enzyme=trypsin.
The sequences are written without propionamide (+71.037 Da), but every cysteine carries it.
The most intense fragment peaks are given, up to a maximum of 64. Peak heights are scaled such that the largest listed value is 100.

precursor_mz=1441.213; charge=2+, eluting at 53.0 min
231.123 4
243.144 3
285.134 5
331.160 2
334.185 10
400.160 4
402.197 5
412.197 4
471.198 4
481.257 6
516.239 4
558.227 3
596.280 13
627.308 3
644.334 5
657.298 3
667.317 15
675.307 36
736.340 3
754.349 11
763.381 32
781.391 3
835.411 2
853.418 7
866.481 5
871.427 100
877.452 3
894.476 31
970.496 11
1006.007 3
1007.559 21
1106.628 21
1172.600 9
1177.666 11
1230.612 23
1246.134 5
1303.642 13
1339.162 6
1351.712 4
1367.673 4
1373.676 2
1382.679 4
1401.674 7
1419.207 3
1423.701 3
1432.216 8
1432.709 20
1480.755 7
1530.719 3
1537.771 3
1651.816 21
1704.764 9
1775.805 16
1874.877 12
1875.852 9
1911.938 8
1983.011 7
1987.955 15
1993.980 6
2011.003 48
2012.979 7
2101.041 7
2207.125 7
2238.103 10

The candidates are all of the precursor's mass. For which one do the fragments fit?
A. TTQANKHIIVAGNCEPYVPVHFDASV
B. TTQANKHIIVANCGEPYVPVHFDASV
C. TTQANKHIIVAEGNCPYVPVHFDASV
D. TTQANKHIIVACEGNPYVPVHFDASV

D

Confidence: secure, 99%
Assignments: {"871.427": "y8", "2011.003": "b18", "675.307": "y6", "763.381": "b7-H2O", "894.476": "b8", "1230.612": "y11", "1106.628": "b10", "1651.816": "b15", "1007.559": "b9", "1432.709": "precursor-NH3++", "1775.805": "y16", "667.317": "int. PVHFDA", "1987.955": "y18", "1303.642": "b23++", "596.280": "int. PVHFD", "1874.877": "y17", "1177.666": "b11", "970.496": "y9", "334.185": "int. PVH", "2238.103": "y20", "1172.600": "b21++", "1704.764": "y15", "1911.938": "b17", "1432.216": "precursor-H2O++", "1401.674": "y13", "2207.125": "b20", "2101.041": "y19", "853.418": "y8-H2O", "1480.755": "b13", "1983.011": "a18", "481.257": "int. PVHF", "1339.162": "b24++", "1993.980": "b18-NH3", "1246.134": "b22++", "285.134": "int. HF", "644.334": "b6", "402.197": "b4", "866.481": "a8", "516.239": "b5", "1351.712": "b12", "471.198": "int. HFDA", "400.160": "int. HFD", "1382.679": "b25++", "1006.007": "b18++", "781.391": "b7", "1530.719": "y14", "243.144": "int. NK", "1537.771": "b14", "627.308": "b6-NH3", "657.298": "y6-H2O", "877.452": "b8-NH3", "1373.676": "b25-H2O++", "331.160": "b3"}